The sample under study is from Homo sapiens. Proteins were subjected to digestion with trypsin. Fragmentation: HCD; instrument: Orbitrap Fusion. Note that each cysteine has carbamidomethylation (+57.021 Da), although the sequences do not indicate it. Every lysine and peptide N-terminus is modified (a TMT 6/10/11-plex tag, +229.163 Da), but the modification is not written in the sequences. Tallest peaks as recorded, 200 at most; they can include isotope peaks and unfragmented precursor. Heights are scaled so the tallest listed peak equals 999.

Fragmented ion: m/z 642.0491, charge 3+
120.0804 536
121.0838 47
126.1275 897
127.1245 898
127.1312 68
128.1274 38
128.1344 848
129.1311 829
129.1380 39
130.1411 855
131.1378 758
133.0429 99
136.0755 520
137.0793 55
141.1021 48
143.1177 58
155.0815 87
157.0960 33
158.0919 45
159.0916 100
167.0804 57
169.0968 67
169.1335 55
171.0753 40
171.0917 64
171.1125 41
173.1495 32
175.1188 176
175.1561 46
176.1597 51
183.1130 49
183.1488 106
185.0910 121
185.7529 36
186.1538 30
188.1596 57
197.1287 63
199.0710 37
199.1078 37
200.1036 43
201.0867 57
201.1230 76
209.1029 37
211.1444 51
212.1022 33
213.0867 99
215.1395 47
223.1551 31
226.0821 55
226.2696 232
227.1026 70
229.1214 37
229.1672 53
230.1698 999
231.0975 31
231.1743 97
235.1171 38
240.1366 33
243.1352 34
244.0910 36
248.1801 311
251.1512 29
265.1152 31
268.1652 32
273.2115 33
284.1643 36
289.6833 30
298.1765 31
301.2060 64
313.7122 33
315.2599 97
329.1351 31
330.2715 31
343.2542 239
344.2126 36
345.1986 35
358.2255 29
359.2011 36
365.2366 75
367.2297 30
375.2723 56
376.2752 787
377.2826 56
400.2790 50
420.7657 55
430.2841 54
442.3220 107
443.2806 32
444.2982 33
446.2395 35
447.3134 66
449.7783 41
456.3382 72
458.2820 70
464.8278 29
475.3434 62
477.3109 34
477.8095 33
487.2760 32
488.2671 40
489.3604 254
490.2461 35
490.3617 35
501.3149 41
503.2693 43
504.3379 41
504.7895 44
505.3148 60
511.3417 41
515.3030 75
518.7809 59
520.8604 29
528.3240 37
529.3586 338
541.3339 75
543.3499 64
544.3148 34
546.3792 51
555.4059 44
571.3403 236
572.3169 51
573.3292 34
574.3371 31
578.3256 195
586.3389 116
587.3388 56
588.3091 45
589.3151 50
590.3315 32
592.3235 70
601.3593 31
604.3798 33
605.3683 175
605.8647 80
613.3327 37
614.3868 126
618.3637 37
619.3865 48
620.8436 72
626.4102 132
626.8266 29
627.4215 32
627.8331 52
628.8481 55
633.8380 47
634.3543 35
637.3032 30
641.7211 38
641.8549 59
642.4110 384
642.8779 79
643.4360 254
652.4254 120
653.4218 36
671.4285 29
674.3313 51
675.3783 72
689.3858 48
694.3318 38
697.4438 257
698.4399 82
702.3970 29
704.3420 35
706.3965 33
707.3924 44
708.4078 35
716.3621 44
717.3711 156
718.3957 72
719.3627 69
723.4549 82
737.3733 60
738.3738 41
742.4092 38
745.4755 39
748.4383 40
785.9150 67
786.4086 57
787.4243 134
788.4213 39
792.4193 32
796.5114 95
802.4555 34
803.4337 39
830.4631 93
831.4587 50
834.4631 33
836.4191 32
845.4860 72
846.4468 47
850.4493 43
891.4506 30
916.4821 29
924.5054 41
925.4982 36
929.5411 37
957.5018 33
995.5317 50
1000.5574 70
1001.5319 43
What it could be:
  LSPVAVQNYAYLK	very high, 98%
Modified residues: only the fixed ones
Monoisotopic mass: 1923.1235 Da
Error: +1.0 ppm
Explained intensity: 45%
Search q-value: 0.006
Protein's organism: Homo sapiens
Fragment ions: whole tag (230.1698) | tag reporter (127.1245) | tag reporter (126.1275) | tag reporter (130.1411) | tag reporter (128.1344) | tag reporter (129.1311) | y(1)+ (376.2752) | tag reporter (131.1378) | imm Y (136.0755) | b(5)+ (697.4438) | y(2)+ (489.3604) | b(1)+ (343.2542) | b(4)+ (626.4102) | y(3)+ (652.4254) | whole tag iso1 (231.1743) | a(1)+ (315.2599) | b(6)+ (796.5114) | y(4)+ (723.4549) | y(6)+ (1000.5574) | tag reporter (127.1312) | imm Y iso1 (137.0793) | b(2)+ (430.2841) | tag reporter (129.1380) | tag reporter (128.1274) | y(2)+ iso1 (490.3617) | int PVA (268.1652)